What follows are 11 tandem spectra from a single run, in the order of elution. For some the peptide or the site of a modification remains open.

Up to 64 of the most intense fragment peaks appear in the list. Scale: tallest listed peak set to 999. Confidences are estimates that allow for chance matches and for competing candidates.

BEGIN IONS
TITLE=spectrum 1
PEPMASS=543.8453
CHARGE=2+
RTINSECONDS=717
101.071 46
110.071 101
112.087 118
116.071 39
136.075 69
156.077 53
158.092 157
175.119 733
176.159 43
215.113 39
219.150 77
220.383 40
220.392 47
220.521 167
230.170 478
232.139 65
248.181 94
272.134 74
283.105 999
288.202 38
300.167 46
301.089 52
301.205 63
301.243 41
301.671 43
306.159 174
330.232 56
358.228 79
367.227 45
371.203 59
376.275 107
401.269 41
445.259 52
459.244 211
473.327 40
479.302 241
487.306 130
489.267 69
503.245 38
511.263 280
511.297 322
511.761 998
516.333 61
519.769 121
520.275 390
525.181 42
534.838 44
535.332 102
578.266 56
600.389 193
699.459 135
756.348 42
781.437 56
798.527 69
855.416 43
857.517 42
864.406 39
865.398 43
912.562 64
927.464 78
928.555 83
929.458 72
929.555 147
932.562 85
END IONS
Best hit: (tmt)-KEIVVNR
Chance of being right: 50%
Other contenders: K(tmt)EIVVNR, probability 15%; anything else, probability 35%
Localization is not certain.
Explained peaks under the best match: 112.087 is Imm-R-NH3, 158.092 is y1-NH3, 175.119 is y1, 230.170 is cleaved tag, 272.134 is y2-NH3, 371.203 is y3-NH3, 487.306 is b2, 534.838 is precursor-H2O 2+, 535.332 is precursor-NH3 2+, 600.389 is b3, 699.459 is b4, 798.527 is b5, 912.562 is b6

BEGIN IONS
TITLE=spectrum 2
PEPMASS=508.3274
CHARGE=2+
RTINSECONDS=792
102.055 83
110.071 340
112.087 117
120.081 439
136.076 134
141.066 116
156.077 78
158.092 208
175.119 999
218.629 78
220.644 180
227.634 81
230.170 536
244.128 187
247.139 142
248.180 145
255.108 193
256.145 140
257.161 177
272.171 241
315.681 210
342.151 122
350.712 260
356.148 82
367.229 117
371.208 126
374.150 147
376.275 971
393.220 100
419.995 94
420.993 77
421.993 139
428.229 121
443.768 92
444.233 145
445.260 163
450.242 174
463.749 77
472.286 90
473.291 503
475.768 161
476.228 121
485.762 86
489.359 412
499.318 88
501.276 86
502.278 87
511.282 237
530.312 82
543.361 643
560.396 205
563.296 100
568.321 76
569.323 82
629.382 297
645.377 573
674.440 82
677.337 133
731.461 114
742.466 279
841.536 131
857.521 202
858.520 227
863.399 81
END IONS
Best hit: K(tmt)DGVLVR
Chance of being right: 35%
Other contenders: anything else, probability 65%
Explained peaks: 112.087 is Imm-R-NH3, 158.092 is y1-NH3, 175.119 is y1, 230.170 is cleaved tag, 257.161 is y2-NH3, 473.291 is b2, 499.318 is precursor-H2O 2+, 530.312 is b3, 543.361 is y5, 629.382 is b4, 742.466 is b5, 841.536 is b6

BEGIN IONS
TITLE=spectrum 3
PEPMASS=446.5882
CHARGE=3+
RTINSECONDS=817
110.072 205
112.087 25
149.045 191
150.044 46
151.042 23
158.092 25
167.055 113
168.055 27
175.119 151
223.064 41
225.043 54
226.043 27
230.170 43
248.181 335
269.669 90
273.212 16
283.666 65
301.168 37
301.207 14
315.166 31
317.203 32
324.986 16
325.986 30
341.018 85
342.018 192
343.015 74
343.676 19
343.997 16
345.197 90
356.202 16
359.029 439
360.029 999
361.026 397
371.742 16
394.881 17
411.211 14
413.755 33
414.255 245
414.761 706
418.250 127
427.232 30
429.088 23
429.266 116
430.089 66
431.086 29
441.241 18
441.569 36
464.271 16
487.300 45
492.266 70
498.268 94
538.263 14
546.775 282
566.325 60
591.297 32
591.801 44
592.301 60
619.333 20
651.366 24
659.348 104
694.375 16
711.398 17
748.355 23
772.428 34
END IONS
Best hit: (tmt)-AQHLGDNVVR
Chance of being right: 70%
Other contenders: anything else, probability 30%
Explained peaks: 110.072 is Imm-H, 112.087 is Imm-R-NH3, 158.092 is y1-NH3, 175.119 is y1, 230.170 is cleaved tag, 273.212 is a1, 283.666 is b3 2+, 301.207 is b1, 429.266 is b2, 487.300 is y4, 566.325 is b3, 659.348 is y6, 772.428 is y7

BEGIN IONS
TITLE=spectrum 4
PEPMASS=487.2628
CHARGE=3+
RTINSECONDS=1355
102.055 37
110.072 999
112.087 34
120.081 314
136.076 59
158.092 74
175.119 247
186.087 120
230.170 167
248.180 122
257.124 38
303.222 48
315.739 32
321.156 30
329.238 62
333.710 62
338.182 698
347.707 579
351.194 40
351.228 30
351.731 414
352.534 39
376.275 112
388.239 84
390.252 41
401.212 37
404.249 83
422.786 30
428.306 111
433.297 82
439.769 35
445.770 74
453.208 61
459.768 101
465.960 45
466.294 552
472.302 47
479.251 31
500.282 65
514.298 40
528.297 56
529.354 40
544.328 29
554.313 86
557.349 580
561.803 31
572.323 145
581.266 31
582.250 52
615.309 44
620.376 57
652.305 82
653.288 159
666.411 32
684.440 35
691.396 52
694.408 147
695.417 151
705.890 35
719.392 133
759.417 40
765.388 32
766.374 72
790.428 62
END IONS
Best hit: (tmt)-VVEHLAEN(deam)YR
Chance of being right: 99%
Calculated mass: 1458.7670 Da
Source protein: Threonine synthase (thrC, A0A6P1ZHD2)
Location: 206-215
Explained peaks: 102.055 is Imm-E, 110.072 is Imm-H, 112.087 is Imm-R-NH3, 136.076 is Imm-Y, 158.092 is y1-NH3, 175.119 is y1, 230.170 is cleaved tag, 321.156 is y2-NH3, 329.238 is b1, 338.182 is y2, 347.707 is b4 2+, 404.249 is b5 2+, 428.306 is b2, 439.769 is b6 2+, 453.208 is y3, 529.354 is a3, 557.349 is b3, 561.803 is b8 2+, 582.250 is y4, 653.288 is y5, 666.411 is a4, 694.408 is b4, 766.374 is y6

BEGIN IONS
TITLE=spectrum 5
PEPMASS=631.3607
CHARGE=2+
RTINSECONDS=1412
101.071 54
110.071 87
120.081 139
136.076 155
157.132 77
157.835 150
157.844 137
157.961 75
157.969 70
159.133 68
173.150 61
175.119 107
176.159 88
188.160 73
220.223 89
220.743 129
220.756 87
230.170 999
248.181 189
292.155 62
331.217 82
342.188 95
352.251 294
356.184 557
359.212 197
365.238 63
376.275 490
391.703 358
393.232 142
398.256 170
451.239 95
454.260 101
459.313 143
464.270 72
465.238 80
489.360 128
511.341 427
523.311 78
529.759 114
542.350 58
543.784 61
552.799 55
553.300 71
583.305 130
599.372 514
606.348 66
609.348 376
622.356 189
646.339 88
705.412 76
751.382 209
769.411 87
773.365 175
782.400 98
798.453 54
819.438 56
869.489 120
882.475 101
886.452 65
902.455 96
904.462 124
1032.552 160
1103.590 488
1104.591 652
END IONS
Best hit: (tmt)-YAGTEIK(tmt) and a sodium ion in place of a proton (+21.982 Da), position not fixed by the fragments
Chance of being right: 40%
Other contenders: anything else, probability 60%
Explained peaks: 136.076 is Imm-Y, 230.170 is cleaved tag, 365.238 is a1, 376.275 is y1, 393.232 is b1, 464.270 is b2, 489.360 is y2, 622.356 is precursor-H2O 2+, 773.365 is b5, 798.453 is y5, 869.489 is y6, 886.452 is b6

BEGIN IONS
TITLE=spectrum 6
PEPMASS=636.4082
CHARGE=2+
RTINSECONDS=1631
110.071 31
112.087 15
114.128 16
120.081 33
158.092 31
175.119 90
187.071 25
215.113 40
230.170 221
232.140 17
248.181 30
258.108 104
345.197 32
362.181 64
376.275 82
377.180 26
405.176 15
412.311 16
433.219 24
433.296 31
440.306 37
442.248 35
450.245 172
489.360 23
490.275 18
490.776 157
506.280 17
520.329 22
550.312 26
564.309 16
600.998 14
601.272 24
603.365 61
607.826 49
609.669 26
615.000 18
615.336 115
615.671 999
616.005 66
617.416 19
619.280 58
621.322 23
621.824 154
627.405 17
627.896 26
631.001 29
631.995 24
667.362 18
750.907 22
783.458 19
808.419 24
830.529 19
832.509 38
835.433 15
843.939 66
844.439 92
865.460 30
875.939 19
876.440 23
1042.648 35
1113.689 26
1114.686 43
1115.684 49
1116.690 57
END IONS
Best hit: (tmt)-PISQQLK(tmt)
Chance of being right: 45%
Other contenders: anything else, probability 55%
Explained peaks: 230.170 is cleaved tag, 376.275 is y1, 412.311 is a2, 440.306 is b2, 489.360 is y2, 617.416 is y3, 627.405 is precursor-H2O 2+, 627.896 is precursor-NH3 2+, 783.458 is b5, 832.509 is y5

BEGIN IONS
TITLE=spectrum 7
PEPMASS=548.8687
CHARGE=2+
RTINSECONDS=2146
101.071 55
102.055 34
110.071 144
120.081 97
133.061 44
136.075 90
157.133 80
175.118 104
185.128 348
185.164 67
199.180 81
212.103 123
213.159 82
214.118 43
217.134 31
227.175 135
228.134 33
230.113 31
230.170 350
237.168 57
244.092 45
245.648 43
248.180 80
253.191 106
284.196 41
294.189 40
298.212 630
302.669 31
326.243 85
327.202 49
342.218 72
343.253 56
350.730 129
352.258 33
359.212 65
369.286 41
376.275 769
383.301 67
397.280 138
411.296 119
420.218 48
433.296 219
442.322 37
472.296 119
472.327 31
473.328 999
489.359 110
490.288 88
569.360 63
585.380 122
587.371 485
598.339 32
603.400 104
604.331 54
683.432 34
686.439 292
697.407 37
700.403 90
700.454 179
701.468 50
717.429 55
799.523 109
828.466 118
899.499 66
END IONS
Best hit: LAILVNPK(tmt)
Chance of being right: 99%
Calculated mass: 1095.7219 Da
Source protein: tRNA (adenine(58)-N(1))-methyltransferase TrmI (DQK91_10115, A0A6P1ZGX2)
Location: 9-16
Explained peaks: 157.133 is a2, 185.128 is b2, 185.164 is internal-LV-CO, 199.180 is internal-IL-CO, 212.103 is internal-NP, 213.159 is internal-LV, 214.118 is internal-VN, 227.175 is internal-IL, 230.170 is cleaved tag, 298.212 is b3, 326.243 is internal-ILV, 327.202 is internal-LVN, 376.275 is y1, 383.301 is a4, 397.280 is internal-AILV, 411.296 is b4, 473.328 is y2, 569.360 is y3-H2O, 587.371 is y3, 686.439 is y4, 799.523 is y5

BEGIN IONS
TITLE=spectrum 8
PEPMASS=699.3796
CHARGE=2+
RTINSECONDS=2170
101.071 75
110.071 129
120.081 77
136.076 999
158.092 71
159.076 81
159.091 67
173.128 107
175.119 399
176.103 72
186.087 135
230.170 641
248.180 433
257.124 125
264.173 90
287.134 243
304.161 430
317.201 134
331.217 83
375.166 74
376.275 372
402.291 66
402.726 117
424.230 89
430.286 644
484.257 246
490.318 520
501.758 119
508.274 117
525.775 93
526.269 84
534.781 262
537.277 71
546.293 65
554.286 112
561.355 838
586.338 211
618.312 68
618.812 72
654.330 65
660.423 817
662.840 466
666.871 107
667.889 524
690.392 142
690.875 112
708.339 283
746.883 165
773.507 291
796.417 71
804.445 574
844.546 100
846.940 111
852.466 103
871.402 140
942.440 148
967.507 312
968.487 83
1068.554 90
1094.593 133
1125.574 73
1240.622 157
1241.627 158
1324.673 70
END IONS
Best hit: (tmt)-SLTSFSLEER
Chance of being right: 99%
Calculated mass: 1396.7401 Da
Source protein: Ferrous iron transport protein B (feoB, A0ABX6NLI3)
Location: 65-74
Termini: one end was not made by the enzyme
Explained peaks: 120.081 is Imm-F, 158.092 is y1-NH3, 175.119 is y1, 230.170 is cleaved tag, 287.134 is y2-NH3, 304.161 is y2, 317.201 is b1, 402.291 is a2, 430.286 is b2, 546.293 is y4, 852.466 is b6, 1094.593 is b8

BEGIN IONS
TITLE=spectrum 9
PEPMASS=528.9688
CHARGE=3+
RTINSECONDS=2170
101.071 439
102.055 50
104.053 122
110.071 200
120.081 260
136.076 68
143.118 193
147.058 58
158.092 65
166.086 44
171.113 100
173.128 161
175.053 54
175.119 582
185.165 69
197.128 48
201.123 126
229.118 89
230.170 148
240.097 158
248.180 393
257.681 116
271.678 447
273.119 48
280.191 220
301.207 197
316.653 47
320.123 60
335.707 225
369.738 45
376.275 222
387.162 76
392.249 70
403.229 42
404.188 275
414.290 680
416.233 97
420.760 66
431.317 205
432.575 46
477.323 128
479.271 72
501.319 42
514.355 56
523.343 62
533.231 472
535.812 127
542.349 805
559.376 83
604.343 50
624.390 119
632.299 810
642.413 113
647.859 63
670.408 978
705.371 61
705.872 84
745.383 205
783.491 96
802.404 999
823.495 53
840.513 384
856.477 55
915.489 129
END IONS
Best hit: (tmt)-ALQQLGIVENDR
Chance of being right: 99%
Calculated mass: 1583.8834 Da
Termini: one end was not made by the enzyme
Explained peaks: 101.071 is Imm-Q, 102.055 is Imm-E, 143.118 is internal-LG-CO, 158.092 is y1-NH3, 171.113 is internal-LG, 175.119 is y1, 201.123 is internal-VE-CO, 229.118 is internal-VE, 230.170 is cleaved tag, 273.119 is y2-NH3, 301.207 is b1, 316.653 is y5 2+, 387.162 is y3-NH3, 404.188 is y3, 414.290 is b2, 514.355 is a3, 533.231 is y4, 542.349 is b3, 632.299 is y5, 642.413 is a4, 670.408 is b4, 745.383 is y6, 783.491 is b5, 802.404 is y7, 840.513 is b6, 915.489 is y8

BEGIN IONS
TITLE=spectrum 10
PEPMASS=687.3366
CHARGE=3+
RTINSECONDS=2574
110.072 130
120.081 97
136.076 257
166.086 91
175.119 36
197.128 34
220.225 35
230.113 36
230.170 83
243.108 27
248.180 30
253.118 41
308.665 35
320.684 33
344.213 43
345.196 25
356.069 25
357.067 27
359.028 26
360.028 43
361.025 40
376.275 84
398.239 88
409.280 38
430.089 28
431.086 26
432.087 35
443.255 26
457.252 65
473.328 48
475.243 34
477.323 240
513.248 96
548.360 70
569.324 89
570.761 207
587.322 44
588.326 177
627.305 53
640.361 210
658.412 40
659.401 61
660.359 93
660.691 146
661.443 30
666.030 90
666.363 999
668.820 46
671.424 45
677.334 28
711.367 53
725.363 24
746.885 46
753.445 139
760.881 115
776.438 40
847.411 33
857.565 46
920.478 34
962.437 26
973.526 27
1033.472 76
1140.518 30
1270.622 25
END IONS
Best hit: (tmt)-NPAGAIYGYNQTVDNSF
Chance of being right: 90%
Calculated mass: 2058.9850 Da
Termini: one end was not made by the enzyme
Explained peaks: 120.081 is Imm-F, 136.076 is Imm-Y, 166.086 is y1, 230.170 is cleaved tag, 253.118 is y2, 344.213 is b1, 569.324 is b4, 640.361 is b5, 753.445 is b6, 973.526 is b8

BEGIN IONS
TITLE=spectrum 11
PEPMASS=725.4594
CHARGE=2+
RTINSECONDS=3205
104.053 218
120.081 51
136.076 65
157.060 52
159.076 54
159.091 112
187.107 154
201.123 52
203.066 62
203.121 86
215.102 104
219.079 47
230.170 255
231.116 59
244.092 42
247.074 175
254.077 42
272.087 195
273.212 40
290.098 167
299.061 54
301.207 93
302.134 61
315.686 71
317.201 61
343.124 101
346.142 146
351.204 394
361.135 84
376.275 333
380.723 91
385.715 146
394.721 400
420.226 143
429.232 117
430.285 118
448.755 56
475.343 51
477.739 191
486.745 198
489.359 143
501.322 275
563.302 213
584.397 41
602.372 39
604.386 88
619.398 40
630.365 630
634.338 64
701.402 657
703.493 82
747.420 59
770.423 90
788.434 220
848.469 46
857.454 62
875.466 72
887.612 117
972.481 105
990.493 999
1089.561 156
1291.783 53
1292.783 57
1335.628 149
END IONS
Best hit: (tmt)-AFDAITLLK(tmt)
Chance of being right: 90%
Calculated mass: 1448.9008 Da
Termini: one end was not made by the enzyme
Explained peaks: 120.081 is Imm-F, 230.170 is cleaved tag, 273.212 is a1, 301.207 is b1, 376.275 is y1, 489.359 is y2, 563.302 is b3, 634.338 is b4, 703.493 is y4, 747.420 is b5, 848.469 is b6, 887.612 is y6

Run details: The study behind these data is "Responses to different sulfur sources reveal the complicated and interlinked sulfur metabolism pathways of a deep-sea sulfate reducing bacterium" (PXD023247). Sample from Oceanidesulfovibrio marinus. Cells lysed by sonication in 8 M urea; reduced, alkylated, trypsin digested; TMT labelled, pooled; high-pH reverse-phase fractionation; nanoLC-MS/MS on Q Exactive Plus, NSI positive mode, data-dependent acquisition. Sample details: run type: fraction series; strain: CS1; material: cells. Protease used: trypsin. Fragmentation was carried out by HCD, with Q Exactive Plus as the instrument.